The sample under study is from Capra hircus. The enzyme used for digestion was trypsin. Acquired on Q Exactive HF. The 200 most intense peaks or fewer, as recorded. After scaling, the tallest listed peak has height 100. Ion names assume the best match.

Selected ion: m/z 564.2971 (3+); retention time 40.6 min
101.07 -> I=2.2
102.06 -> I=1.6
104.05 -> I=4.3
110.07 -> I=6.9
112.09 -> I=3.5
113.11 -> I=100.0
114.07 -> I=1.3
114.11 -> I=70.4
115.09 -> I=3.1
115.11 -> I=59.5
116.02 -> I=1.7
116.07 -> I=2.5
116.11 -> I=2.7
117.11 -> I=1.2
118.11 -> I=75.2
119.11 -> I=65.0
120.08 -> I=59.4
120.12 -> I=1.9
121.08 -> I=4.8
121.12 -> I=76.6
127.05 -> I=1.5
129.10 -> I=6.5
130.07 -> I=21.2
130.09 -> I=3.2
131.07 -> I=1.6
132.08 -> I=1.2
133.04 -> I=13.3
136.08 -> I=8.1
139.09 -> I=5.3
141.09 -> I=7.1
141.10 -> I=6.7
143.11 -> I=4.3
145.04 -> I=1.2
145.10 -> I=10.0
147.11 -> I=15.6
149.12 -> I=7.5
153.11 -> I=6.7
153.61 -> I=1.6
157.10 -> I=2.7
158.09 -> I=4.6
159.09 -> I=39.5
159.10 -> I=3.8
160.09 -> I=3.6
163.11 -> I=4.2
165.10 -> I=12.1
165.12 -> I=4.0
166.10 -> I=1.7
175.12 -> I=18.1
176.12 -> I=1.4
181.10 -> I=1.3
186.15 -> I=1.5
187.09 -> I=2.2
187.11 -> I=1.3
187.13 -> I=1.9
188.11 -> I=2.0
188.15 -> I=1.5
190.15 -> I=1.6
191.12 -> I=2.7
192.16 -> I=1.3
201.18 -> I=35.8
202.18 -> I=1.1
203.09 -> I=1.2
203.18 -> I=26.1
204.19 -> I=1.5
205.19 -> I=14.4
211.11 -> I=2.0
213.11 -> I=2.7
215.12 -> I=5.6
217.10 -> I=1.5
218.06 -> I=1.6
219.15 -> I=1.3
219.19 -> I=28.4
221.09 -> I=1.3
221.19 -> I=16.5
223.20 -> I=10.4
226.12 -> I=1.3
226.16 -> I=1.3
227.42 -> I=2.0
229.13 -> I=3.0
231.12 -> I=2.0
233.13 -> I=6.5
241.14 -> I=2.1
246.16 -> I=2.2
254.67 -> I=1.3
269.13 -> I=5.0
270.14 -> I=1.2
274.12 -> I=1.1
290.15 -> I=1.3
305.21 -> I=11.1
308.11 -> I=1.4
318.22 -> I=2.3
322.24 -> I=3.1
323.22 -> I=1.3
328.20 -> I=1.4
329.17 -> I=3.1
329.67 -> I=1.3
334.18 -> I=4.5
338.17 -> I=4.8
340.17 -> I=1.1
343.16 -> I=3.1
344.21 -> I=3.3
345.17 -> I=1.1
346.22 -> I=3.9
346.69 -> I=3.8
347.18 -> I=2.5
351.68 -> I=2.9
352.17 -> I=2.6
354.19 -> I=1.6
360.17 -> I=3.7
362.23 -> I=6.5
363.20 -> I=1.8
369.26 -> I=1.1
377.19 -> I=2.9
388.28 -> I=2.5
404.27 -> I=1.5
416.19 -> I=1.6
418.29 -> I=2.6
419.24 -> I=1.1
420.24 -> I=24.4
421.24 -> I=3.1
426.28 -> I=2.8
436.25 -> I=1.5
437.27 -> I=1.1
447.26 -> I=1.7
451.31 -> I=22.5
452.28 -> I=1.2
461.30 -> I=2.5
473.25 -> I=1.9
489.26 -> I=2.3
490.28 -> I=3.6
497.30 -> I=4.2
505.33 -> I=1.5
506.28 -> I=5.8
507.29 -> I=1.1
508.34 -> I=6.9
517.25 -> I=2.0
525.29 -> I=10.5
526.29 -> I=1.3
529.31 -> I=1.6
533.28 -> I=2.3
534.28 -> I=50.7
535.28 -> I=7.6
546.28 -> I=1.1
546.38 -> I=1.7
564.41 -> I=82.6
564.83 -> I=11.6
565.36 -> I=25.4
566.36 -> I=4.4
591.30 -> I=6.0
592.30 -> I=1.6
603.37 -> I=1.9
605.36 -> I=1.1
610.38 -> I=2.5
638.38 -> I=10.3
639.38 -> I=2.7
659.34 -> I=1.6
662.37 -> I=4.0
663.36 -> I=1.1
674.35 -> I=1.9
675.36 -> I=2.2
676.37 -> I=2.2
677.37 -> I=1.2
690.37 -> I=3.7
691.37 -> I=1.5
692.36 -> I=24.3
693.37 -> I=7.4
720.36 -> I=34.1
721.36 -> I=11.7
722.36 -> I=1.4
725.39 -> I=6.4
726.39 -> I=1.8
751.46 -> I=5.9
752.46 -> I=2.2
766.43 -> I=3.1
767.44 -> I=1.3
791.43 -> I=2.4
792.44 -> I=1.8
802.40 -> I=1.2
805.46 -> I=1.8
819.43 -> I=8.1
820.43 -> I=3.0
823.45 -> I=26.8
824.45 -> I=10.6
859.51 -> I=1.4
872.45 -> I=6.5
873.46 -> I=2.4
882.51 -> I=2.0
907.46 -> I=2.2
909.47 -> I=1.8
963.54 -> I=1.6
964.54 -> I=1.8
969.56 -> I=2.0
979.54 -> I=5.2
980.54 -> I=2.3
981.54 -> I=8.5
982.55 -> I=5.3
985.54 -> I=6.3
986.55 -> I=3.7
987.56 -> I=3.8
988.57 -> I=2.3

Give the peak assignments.
451.31 y1; 226.16 y1(2+); 508.34 y2; 254.67 y2(2+); 725.39 y4; 363.20 y4(2+); 872.45 y5; 420.24 b1; 534.28 b2; 720.36 b3; 819.43 b4; 246.16 y2-17(2+); 517.25 b2-17; 802.40 b4-17; 506.28 a2; 692.36 a3; 791.43 a4; 133.04 imm(C(cam)); 159.09 imm(W); 113.11 reporter ion; 114.11 reporter ion; 115.11 reporter ion; 116.11 reporter ion; 117.11 reporter ion; 118.11 reporter ion; 119.11 reporter ion; 120.12 reporter ion; 121.12 reporter ion; 160.09 imm(W) M+1; 421.24 b1 M+1; 507.29 a2 M+1; 535.28 b2 M+1; 693.37 a3 M+1; 721.36 b3 M+1; 726.39 y4 M+1; 820.43 b4 M+1; 873.46 y5 M+1

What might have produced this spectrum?
(itraq8)-DNWVFC(cam)GGK(itraq8) (prob. 0.99)

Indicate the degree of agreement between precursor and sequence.
We calculate m/z 564.2992, so the error is -3.8 ppm.

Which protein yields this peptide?
ILEI/PANDER domain-containing protein (A0A8C2S2B8), residues 206 to 214; the same sequence is also encoded elsewhere (other genes: 3).